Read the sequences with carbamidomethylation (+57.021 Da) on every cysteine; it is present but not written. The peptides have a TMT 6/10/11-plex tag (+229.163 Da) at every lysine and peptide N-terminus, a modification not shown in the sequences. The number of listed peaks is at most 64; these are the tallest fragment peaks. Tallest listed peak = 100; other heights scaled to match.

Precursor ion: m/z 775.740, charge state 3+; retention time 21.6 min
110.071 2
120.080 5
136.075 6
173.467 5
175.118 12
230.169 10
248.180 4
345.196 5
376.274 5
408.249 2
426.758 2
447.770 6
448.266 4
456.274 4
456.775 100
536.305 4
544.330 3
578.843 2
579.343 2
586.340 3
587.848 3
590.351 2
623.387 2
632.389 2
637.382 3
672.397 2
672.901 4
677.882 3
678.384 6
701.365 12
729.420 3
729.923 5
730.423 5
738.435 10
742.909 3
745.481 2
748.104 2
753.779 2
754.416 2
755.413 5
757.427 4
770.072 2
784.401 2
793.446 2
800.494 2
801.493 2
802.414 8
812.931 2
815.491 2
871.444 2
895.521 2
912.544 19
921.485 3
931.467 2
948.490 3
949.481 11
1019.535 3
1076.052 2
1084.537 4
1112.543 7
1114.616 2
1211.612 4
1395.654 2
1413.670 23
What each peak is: 120.08: imm F, 136.08: imm Y, 175.12: y1, 230.17: cleaved tag, 345.20: b1, 408.25: y5²⁺, 447.77: y6-H2O²⁺, 448.27: y6-NH3²⁺, 456.78: y6²⁺, 544.33: internal KAD, 586.34: b3, 701.37: b4, 738.44: internal PPKAD, 770.07: prec-NH3³⁺, 784.40: b5-H2O, 802.41: b5, 812.93: y12²⁺, 815.49: y5, 895.52: y6-NH3, 912.54: y6, 921.49: a6, 931.47: b6-H2O, 949.48: b6, 1076.05: b15²⁺, 1112.54: b7, 1211.61: b8, 1395.65: b10-H2O, 1413.67: b10
Peptide call: DLQDTFYVSDPPKADR
Match probability: 99%
Monoisotopic mass: 2324.2054 Da; Backbone bonds with an ion: 10 of 15; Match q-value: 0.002; Protein's organism: Chaetomium thermophilum; Precursor neutral mass: 2324.198 Da

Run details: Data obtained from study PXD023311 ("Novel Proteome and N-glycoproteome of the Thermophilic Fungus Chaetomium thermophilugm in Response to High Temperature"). Origin (species): Thermochaetoides thermophila. Sample details: strain: CGMCC 3.17990; material: mycelium; medium: CCM medium; time: 3 days growth; temperature: 30, 50 and 55 °C mixed in one TMT set; fraction: 11. The proteins had been digested by trypsin. Note that the data were acquired on Q Exactive Plus with HCD fragmentation.